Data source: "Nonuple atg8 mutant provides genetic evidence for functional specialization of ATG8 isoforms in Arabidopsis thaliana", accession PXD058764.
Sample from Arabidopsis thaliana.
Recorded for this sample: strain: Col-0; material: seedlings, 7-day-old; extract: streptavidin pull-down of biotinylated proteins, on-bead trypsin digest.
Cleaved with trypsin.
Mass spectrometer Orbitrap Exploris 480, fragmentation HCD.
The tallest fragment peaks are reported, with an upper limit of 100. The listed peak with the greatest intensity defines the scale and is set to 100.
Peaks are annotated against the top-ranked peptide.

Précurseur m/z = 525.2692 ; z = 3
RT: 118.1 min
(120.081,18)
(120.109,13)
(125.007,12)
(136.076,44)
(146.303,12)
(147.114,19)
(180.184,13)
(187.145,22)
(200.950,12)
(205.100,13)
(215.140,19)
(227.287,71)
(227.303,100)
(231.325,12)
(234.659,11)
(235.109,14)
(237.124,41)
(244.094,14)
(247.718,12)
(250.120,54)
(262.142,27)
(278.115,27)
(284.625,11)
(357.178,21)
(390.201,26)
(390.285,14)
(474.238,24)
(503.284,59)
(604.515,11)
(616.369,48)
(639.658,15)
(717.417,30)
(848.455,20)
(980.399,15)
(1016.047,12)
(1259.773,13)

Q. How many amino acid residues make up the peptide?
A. 13 amino acid residues.

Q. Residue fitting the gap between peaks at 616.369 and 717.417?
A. Observed difference: 101.048. Matching residue: threonine (T). Residue mass: 101.048.

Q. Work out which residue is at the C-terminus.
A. The residue is lysine (K).

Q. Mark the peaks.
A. 147.114 = y1 +K, 262.142 = y2 +D, 390.201 = y3 +Q, 503.284 = y4 +L, 616.369 = y5 +L, 717.417 = y6 +T, 848.455 = y7 +M, 278.115 = b2 +NY, 474.238 = b4-H2O, 250.120 = a2, 187.145 = internal-IT-CO, 215.140 = internal-IT, 235.109 = internal-YA, 244.094 = internal-QD, 357.178 = internal-LQD, 136.076 = Y immonium

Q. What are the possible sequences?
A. NYITYAMTLLQDK (0.99)

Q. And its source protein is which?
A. DNA/RNA-binding protein Alba-like domain-containing protein (AN1_LOCUS6637, A0A654EPD5), residues 31 to 43 (shared; other genes: 2).